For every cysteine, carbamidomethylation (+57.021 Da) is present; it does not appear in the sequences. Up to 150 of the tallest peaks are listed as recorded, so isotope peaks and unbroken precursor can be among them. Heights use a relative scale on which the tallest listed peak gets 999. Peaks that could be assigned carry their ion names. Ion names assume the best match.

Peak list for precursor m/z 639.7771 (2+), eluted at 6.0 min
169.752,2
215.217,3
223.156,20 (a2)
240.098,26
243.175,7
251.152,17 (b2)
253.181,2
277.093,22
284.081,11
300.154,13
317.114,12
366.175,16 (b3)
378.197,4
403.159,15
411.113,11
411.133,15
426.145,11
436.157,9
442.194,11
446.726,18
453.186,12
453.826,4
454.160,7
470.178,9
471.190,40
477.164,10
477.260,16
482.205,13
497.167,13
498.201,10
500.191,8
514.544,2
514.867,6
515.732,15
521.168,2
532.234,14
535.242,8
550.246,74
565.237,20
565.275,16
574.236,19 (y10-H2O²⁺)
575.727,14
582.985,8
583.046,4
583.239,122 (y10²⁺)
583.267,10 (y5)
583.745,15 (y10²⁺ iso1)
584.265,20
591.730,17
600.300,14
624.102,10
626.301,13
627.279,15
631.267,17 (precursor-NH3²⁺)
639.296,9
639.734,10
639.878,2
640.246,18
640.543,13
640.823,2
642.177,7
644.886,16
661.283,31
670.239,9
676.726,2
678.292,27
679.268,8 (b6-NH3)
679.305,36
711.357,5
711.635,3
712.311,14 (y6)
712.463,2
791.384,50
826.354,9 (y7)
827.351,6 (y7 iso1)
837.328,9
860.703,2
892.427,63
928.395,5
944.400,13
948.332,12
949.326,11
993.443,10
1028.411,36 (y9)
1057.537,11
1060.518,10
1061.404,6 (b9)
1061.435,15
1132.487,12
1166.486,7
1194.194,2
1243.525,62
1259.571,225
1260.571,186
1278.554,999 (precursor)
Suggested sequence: LHDSNESYDAK
Est. probability: 0.90
Competing matches: none
Calculated monoisotopic mass: 1277.5524 Da; Precursor mass error: -10.0 ppm; Backbone bonds with an ion: 7 of 10; Species: Saccharomyces cerevisiae; Observed mass: 1277.540 Da

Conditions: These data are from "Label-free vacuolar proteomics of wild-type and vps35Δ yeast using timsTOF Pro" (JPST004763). Origin (species): Saccharomyces cerevisiae. Sample conditions: strain: BY4741; material: isolated vacuoles; genotype: vps35 deletion; time: stationary phase. Proteolytic enzyme: trypsin. Spectra were acquired on timsTOF Pro.